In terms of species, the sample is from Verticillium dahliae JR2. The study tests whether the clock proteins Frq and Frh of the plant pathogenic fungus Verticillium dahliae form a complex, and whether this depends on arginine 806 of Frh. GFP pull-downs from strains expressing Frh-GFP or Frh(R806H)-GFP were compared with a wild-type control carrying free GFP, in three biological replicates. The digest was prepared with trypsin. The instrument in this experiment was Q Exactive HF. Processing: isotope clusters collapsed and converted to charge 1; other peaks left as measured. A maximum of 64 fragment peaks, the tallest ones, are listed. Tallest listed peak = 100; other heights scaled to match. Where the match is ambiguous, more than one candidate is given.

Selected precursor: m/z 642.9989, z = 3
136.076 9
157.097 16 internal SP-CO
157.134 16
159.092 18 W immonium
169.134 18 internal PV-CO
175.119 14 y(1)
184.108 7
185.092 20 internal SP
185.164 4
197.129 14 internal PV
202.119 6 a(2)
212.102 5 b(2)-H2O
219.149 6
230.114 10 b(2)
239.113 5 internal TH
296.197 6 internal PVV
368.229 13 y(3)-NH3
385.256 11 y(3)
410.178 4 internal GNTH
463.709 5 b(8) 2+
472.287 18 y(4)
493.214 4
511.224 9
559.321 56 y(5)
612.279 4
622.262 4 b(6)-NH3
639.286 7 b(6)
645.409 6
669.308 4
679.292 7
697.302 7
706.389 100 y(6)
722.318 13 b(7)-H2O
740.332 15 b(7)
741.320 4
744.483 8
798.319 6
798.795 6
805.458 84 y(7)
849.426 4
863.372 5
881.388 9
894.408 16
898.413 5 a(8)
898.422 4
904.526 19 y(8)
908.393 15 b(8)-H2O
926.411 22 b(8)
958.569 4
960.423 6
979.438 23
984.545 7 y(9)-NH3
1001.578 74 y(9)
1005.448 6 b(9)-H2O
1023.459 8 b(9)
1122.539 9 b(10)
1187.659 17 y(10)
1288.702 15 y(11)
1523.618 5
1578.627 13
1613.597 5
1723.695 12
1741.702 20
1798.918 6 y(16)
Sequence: [Carbamidomethyl]-ATGNTHTWPVVFSSPIR, toss-up; alternatively ATGNTH[Carbamidomethyl]TWPVVFSSPIR, long shot
The fragments leave the site open.
Observed mass: 1925.975 Da